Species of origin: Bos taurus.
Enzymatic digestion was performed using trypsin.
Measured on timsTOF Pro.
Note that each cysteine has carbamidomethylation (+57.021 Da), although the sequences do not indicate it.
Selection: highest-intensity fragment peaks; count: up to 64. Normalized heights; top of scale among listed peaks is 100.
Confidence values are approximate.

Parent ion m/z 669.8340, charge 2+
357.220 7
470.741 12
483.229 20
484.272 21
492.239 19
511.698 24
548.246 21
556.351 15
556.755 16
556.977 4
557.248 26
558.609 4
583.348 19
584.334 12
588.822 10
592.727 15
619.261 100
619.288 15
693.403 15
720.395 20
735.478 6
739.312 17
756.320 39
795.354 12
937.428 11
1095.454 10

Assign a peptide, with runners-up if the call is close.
{"LLEQVHGEEER": "99%"}

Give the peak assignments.
619.26 = y(5) | 756.32 = y(6) +H | 556.76 = y(9)^2 +EQV | 484.27 = b(4) | 583.35 = b(5) +V | 720.40 = b(6) +H | 483.23 = y(8)-H2O^2 | 1095.45 = y(9)-NH3

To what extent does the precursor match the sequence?
We calculate m/z 669.8360, so the error is -3.1 ppm.

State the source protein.
B-box and SPRY domain containing (BSPRY, F1MKU3), residues 138 to 148.

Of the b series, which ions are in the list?
b4, b5 and b6.

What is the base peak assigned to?
The annotation at m/z 619.261 is y(5), which stands for the last 5 residues (GEEER), charge 1+.